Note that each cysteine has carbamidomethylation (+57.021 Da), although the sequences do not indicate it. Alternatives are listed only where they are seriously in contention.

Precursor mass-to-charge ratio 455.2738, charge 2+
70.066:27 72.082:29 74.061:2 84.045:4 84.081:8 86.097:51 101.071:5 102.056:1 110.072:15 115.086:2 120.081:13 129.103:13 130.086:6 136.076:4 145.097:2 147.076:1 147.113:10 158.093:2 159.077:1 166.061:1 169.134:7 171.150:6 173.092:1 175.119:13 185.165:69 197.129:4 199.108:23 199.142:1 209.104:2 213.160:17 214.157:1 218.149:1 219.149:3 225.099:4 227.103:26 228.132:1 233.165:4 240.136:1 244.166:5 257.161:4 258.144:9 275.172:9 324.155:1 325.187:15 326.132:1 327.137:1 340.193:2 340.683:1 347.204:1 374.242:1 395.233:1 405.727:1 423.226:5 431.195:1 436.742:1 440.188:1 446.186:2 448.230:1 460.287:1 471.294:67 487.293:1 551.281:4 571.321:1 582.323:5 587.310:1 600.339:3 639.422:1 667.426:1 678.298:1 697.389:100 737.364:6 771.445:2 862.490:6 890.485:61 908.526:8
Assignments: 147.113 [y1] | 275.172 [y2] | 374.242 [y3] | 471.294 [y4] | 600.339 [y5] | 697.389 [y6] | 213.160 [b2] | 129.103 [y1-H2O] | 130.086 [y1-NH3] | 257.161 [y2-H2O] | 258.144 [y2-NH3] | 582.323 [y5-H2O] | 340.193 [y6-H2O 2+] | 340.683 [y6-NH3 2+] | 185.165 [a2] | 169.134 [int VP-CO] | 197.129 [int VP] | 199.108 [int PE-CO] | 227.103 [int PE] | 324.155 [int PEP] | 325.187 [int PVQ] | 423.226 [int VPEP] | 551.281 [int PEPVQ] | 70.066 [immonium P] | 72.082 [immonium V] | 84.045 [immonium E-H2O] | 84.081 [immonium K-NH3] | 86.097 [immonium L/I] | 101.071 [immonium Q] | 102.056 [immonium E]
Possible identities:
  LVPEPVQK - 0.99
PTMs: none; Precursor mass error: -0.1 ppm; Bond coverage: 6 of 7; Species: Sordaria macrospora; Order not fixed by the main ion series: L1-V2

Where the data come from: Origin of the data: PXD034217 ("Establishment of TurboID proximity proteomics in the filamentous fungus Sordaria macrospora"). The sample was taken from Sordaria macrospora. Enzymatic digestion was performed using trypsin. Instrument | Q Exactive HF. The software merged each recognised isotope cluster into one peak at charge 1.